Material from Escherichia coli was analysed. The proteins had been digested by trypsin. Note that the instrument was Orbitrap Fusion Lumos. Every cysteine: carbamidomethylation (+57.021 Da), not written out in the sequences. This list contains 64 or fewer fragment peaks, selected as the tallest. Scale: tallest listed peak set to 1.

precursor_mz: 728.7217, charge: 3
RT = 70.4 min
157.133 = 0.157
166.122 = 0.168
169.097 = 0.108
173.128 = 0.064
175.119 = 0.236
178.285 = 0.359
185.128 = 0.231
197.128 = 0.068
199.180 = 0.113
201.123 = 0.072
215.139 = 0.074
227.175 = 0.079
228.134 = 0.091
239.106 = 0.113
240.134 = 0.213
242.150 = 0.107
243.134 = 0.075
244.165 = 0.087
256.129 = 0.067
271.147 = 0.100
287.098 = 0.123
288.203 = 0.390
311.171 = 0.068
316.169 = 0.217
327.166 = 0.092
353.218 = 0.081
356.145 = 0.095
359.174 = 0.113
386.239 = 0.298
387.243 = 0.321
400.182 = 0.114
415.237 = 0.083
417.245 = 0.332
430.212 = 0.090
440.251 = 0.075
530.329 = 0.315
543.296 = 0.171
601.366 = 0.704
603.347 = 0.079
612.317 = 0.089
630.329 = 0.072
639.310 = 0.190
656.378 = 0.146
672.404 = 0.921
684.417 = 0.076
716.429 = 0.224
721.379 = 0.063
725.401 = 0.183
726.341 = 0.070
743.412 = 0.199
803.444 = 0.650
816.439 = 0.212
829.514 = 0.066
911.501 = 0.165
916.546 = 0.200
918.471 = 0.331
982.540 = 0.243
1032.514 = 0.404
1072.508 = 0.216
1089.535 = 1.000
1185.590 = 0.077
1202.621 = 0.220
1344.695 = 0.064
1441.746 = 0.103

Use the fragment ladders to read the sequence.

Since the precursor at m/z 728.7217 has charge 3+, its neutral mass is 2183.143 Da.

y ions read from the C-terminal end; the starting point is water plus a proton (19.018):
y1 175.119: +156.101 = R
y2 288.203: +113.084 = L/I
y3 417.245: +129.042 = E
y4 530.329: +113.084 = L/I
y5 601.366: +71.037 = A
y6 672.404: +71.038 = A
y7 803.444: +131.040 = M
y8 918.471: +115.027 = D
y9 1032.514: +114.043 = N
y10 1089.535: +57.021 = G
y11 1202.621: +113.086 = L/I
y13 1344.695: +142.074 = perhaps A + A
y14 1441.746: +97.051 = P
Going from the last y ion to the whole peptide (MH+): 742.40 = an unresolved gap

b ions read from the N-terminal end; the starting point is a proton (1.007):
b2 185.128: +184.121 = tentatively A + L/I, order unknown
b3 316.169: +131.041 = M
b4 415.237: +99.068 = V
b5 543.296: +128.059 = Q
b6 656.378: +113.082 = L/I
b7 743.412: +87.034 = S
b9 911.501: +168.089 = tentatively A + P, order unknown
b10 982.540: +71.039 = A

Given the precursor mass, the b ion at 911.501 and the y ion at 1344.695 break bonds that are 71.04 apart: A

Partial sequence: <gap 184.121>MVQLSPAALGNDMAALELR. Mass does not tell L from I, so L stands for either.

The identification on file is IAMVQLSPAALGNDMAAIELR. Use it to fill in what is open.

184.121 Da is IA, whose residues add up to 184.121.
Calculated mass 2183.144 Da; observed 2183.143 Da.

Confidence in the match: 0.99
Fragment annotation: {"1089.535": "y10", "672.404": "y6", "601.366": "y5", "803.444": "y7", "1032.514": "y9", "288.203": "y2", "417.245": "y3", "918.471": "y8", "387.243": "a4", "530.329": "y4", "982.540": "b10", "175.119": "y1", "185.128": "b2", "1202.621": "y11", "316.169": "b3", "1072.508": "y10-NH3", "240.134": "PAA internal", "743.412": "b7", "725.401": "b7-H2O", "543.296": "b5", "911.501": "b9", "157.133": "a2", "656.378": "b6", "287.098": "GND internal", "400.182": "LGND internal", "359.174": "MVQ internal", "169.097": "PA internal", "242.150": "QL internal", "1441.746": "y14", "327.166": "SPAA internal", "228.134": "VQ internal", "430.212": "AMVQ internal", "415.237": "b4", "353.218": "PAAL internal", "1185.590": "y11-NH3", "243.134": "IE internal", "215.139": "IE-CO internal", "201.123": "LS internal", "256.129": "SPA internal", "1344.695": "y13", "173.128": "LS-CO internal", "721.379": "y14^2+"}